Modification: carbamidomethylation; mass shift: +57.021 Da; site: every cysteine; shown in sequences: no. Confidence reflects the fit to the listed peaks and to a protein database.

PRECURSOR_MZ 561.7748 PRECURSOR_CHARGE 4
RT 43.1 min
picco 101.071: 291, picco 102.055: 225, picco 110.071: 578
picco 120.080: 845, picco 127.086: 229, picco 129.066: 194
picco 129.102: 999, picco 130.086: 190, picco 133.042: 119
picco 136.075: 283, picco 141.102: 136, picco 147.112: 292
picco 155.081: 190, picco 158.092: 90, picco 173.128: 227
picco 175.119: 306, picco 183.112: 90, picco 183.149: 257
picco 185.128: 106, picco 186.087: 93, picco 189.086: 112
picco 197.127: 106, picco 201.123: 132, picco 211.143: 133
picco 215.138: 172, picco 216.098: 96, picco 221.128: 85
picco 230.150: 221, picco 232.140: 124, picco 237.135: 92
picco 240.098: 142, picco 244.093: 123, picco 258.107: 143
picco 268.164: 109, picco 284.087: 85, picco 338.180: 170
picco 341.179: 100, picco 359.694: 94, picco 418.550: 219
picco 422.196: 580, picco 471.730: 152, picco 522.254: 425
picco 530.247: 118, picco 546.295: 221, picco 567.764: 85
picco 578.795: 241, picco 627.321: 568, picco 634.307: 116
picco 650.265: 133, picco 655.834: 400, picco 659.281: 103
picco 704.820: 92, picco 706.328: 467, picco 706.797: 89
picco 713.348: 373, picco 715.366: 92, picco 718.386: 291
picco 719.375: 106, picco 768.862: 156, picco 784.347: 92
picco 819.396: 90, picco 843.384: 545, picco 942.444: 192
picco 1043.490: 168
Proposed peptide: TKEQFGQDGPITVHCSAGVGR (very high)
Share of listed intensity explained: 74%; Backbone bonds with an ion: 12 of 20; Source protein: Receptor-type tyrosine-protein phosphatase F (PTPRF, P10586); Residues: 1825-1845; Organism: Homo sapiens; Precursor neutral mass: 2243.070 Da; Order not fixed by the main ion series: T1-K2, E3-Q7, S16-V19
Ions assigned: 101.071 immonium Q, 102.055 immonium E, 110.071 immonium H, 120.080 immonium F, 127.086 internal GP-28, 129.066 internal AG, 133.042 immonium C(cam), 155.081 internal GP, 158.092 y1-17, 173.128 internal TV-28, 175.119 y1, 183.112 internal TV-18, 183.149 internal PI-28, 186.087 internal GQ, 197.127 internal IT-18, 201.123 internal TV, 211.143 internal PI, 215.138 internal IT, 216.098 internal SAG, 230.150 b2, 232.140 y2, 237.135 internal VH, 240.098 internal EQ-18, 244.093 internal QD, 258.107 internal EQ, 268.164 internal GPI, 338.180 internal TVH, 341.179 b3-18, 418.550 y12^3+, 422.196 y8^2+, 471.730 y9^2+, 522.254 y10^2+, 546.295 y6, 578.795 y11^2+, 627.321 y12^2+, 655.834 y13^2+, 706.328 y7, 713.348 y14^2+, 768.862 y15-17^2+, 819.396 b7, 843.384 y8, 942.444 y9, 1043.490 y10

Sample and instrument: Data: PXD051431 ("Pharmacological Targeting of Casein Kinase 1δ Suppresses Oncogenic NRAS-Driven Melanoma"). Sample from Homo sapiens. The sample: material: cells; treatment: bait: FLAG-S-USP46; extract: tandem affinity purification (anti-FLAG then S-protein). The peptides come from proteins digested with trypsin. Acquired on Q Exactive with HCD.